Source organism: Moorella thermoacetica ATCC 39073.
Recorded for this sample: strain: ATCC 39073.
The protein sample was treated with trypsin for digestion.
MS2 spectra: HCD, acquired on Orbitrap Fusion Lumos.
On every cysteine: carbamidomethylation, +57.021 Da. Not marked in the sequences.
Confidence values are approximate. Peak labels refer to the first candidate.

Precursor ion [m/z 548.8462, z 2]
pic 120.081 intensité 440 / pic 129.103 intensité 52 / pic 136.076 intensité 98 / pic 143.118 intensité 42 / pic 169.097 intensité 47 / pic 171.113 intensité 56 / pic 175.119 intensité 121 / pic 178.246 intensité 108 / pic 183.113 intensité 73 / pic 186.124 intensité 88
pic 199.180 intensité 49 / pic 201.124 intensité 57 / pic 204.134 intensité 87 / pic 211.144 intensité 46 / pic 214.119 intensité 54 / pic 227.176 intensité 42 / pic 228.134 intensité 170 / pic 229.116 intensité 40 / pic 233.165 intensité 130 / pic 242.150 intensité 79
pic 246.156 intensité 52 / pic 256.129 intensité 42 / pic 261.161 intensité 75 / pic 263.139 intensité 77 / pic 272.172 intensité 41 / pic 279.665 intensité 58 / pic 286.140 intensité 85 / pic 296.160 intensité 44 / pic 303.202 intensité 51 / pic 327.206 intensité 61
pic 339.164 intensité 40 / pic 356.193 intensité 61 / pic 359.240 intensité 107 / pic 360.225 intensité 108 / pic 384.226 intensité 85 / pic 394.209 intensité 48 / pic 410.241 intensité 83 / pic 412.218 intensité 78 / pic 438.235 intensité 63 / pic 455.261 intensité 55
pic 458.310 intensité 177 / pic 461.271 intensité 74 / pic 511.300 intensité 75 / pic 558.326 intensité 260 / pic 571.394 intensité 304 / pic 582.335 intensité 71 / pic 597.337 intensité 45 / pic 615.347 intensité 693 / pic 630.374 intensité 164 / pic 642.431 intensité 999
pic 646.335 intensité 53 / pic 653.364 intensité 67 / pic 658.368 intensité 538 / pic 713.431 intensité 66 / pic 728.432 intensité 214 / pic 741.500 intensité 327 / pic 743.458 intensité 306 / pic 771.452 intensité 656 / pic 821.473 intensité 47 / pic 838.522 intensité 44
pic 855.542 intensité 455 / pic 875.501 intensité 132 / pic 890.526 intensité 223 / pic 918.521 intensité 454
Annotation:
175.119 → y1 +R
246.156 → y2 +A
359.240 → y3 +L
458.310 → y4 +V
571.394 → y5 +L
642.431 → y6 +A
741.500 → y7 +V
855.542 → y8 +N
242.150 → b3 +GAL
356.193 → b4 +N
455.261 → b5 +V
838.522 → y8-NH3
339.164 → b4-NH3
438.235 → b5-NH3
Putative peptide: GALNVALVLAR (99%)
Modifications: none
Error: +1.3 ppm
Matched intensity: 30%
Bond coverage: 8 of 10
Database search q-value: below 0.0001
Order not shown by the fragments: G1-L3
Likely co-fragmented peptide: RPIGSFIFLGPTGVGK, charge 3, m/z 549.32; its peaks: y2 204.134, y3 303.202, y4 360.225, y5 461.271, b5 511.300, y6 558.326, y7 615.347, b6 658.368, y8 728.432, b7 771.452, y9 875.501, b8 918.521